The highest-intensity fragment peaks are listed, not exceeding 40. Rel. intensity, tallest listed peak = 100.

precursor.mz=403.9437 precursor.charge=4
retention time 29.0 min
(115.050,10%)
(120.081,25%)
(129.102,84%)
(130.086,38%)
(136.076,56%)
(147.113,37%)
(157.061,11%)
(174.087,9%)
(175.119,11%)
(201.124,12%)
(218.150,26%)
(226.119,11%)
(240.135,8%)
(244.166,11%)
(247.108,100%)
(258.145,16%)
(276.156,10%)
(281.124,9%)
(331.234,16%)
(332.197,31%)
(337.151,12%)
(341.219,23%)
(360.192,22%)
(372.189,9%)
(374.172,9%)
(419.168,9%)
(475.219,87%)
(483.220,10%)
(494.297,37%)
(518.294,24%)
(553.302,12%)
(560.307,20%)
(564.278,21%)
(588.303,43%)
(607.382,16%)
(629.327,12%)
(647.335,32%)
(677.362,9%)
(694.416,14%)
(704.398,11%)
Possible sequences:
#1 FIASALTMDTEEER (possible, 60%)
#2 none of these (possible, 40%)
Observed mass: 1611.746 Da
Peak annotations: 175.119 y1 | 332.197 b3 | 704.398 b7 | 120.081 immonium F

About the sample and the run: Source organism: Schistosoma mansoni. Recorded for this sample: material: esophageal fragment; time: adult, 45 days after mouse infection. The protease here was trypsin.